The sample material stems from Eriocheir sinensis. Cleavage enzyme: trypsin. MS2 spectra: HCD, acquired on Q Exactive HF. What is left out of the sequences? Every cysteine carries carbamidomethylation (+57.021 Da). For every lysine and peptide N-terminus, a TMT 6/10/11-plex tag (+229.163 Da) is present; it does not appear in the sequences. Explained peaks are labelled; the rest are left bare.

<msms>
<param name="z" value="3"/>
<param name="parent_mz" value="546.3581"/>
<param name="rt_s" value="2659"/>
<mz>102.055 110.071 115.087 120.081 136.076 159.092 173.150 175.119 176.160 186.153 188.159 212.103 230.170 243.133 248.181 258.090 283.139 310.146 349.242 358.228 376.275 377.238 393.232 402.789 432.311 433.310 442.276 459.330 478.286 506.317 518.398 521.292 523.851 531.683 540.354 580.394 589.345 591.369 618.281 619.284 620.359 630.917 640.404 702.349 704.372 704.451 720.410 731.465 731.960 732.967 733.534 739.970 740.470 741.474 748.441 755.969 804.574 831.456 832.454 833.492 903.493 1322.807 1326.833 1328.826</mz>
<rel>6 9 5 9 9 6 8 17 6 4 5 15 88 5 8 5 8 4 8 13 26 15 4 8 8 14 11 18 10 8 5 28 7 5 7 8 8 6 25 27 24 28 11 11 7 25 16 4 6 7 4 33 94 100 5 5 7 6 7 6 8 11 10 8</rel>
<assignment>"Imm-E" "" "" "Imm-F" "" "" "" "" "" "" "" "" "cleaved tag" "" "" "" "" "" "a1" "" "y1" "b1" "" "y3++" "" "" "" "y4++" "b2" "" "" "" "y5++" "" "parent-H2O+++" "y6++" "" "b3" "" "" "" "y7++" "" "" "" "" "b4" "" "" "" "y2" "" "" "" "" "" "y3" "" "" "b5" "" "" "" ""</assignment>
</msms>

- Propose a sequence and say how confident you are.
    FTLELAKK	confident, 99%